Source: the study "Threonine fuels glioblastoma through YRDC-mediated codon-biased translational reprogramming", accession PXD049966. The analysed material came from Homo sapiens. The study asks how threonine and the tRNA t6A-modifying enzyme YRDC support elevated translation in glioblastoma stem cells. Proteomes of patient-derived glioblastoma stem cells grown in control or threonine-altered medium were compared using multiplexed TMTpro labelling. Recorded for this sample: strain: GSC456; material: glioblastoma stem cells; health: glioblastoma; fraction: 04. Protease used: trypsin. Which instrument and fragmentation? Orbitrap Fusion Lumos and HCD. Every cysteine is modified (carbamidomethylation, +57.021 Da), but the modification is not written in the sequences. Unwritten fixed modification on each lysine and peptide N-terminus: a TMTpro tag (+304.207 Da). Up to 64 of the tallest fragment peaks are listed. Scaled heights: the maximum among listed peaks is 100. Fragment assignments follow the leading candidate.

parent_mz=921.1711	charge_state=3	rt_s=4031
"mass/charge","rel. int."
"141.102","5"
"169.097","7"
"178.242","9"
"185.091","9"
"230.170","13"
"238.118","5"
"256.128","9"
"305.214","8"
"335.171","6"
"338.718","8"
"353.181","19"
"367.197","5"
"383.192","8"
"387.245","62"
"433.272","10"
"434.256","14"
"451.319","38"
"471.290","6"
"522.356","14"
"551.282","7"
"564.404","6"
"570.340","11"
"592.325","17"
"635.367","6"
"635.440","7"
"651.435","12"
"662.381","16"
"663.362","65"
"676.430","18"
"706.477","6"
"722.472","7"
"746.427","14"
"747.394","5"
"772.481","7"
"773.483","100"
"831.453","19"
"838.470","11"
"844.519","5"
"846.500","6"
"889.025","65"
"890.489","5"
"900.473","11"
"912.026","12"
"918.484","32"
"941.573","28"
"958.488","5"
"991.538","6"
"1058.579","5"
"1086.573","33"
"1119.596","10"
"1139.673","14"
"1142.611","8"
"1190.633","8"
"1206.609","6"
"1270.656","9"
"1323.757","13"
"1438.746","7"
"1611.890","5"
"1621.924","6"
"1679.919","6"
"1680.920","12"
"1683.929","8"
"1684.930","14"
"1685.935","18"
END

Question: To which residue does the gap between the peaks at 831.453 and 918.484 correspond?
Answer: The two peaks differ by 87.031; this matches serine (S), residue mass 87.032.

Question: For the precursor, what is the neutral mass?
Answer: With 1.00728 as the proton mass, (m/z − 1.00728) × 3 = 2760.491 Da.

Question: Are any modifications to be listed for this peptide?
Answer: No reportable modification.

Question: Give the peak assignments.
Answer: 773.483 [y_4], 663.362 [b_4], 387.245 [y_4++], 451.319 [y_1], 1086.573 [b_9], 918.484 [b_7], 941.573 [y_6], 831.453 [b_6], 353.181 [int PASP], 676.430 [y_3], 592.325 [b_3], 662.381 [y_10++], 434.256 [b_1], 1139.673 [y_8], 746.427 [y_12++], 1323.757 [y_10], 838.470 [y_14++], 570.340 [y_8++], 900.473 [b_7-H2O], 256.128 [int PAS], 1270.656 [b_11], 185.091 [int SP], 338.718 [y_3++], 383.192 [int PSPT], 305.214 [cleaved tag], 169.097 [int AP], 1438.746 [b_13], 551.282 [int PAPSPT], 471.290 [y_6++], 635.367 [a_4], 844.519 [y_5], 1058.579 [a_9], 890.489 [a_7], 367.197 [int PTPA], 238.118 [int PAS-H2O], 141.102 [int AP-CO]

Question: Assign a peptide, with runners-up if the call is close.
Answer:
1. ESAAPASPAPSPAPSPTPAPPQK - very high, 99%